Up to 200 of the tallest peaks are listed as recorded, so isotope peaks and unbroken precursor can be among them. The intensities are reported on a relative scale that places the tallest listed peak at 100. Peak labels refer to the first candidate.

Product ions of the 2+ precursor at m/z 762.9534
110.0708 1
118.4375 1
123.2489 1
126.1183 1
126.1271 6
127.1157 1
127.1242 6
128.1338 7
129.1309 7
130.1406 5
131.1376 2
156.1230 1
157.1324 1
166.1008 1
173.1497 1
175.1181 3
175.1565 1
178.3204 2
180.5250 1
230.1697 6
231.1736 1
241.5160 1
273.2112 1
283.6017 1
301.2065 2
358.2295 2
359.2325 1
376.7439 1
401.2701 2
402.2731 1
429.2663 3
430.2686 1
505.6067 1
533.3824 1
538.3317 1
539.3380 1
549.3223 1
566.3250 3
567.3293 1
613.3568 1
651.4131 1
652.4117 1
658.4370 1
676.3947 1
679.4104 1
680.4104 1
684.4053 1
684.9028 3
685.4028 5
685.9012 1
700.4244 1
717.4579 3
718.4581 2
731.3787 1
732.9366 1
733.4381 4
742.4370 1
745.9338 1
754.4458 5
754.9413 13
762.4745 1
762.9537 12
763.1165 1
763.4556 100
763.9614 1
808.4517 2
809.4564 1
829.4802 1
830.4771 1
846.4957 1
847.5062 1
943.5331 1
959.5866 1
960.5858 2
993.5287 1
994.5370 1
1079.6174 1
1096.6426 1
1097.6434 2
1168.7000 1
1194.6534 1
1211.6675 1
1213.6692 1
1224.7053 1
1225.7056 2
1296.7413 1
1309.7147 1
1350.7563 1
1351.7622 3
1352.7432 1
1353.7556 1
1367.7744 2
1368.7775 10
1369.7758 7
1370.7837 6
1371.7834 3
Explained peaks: 175.1181 (y1 +R) | 717.4579 (y5) | 846.4957 (y6 +Q(+0.98)) | 959.5866 (y7 +L) | 1096.6426 (y8 +H) | 1224.7053 (y10 +GA) | 301.2065 (b1 +(+229.16)-A) | 358.2295 (b2 +G) | 429.2663 (b3 +A) | 566.3250 (b4 +H) | 679.4104 (b5 +L) | 808.4517 (b6 +Q(+0.98)) | 993.5287 (b9 +GGA) | 700.4244 (y5-NH3) | 829.4802 (y6-NH3) | 1079.6174 (y8-NH3) | 273.2112 (a1) | 401.2701 (a3) | 538.3317 (a4) | 651.4131 (a5) | 754.4458 (parent-NH3++) | 762.9537 (parent++) | 110.0708 (imm. H) | 230.1697 (cleaved tag) | 126.1183 (reporter ion) | 126.1271 (reporter ion) | 127.1242 (reporter ion) | 128.1338 (reporter ion) | 129.1309 (reporter ion) | 130.1406 (reporter ion) | 131.1376 (reporter ion) | 231.1736 (cleaved tag M+1) | 402.2731 (a3 M+1) | 430.2686 (b3 M+1) | 539.3380 (a4 M+1) | 567.3293 (b4 M+1) | 680.4104 (b5 M+1) | 718.4581 (y5 M+1) | 809.4564 (b6 M+1) | 830.4771 (y6-NH3 M+1) | 994.5370 (b9 M+1) | 1097.6434 (y8 M+1)
Putative peptide: (+229.16)-AGAHLQ(+0.98)GGAK(+229.16)R [firm]
Chemical formula: C60[13C]8H115N19[15N]2O18
Calculated mass: 1523.8938 Da
Mass error: -1.0 ppm
Intensity explained: 34%
Bond coverage: 8 of 10
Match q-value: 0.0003
Protein: Glyceraldehyde-3-phosphate dehydrogenase (GAPDH, P04406)
Observed mass: 1523.892 Da
Stretches of unproven order: G7-A9

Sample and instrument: Sample origin: Homo sapiens. Sample details: material: cultured cells. Protein digestion was performed with trypsin. For these measurements the instrument was Orbitrap Fusion Lumos and fragmentation was done by HCD.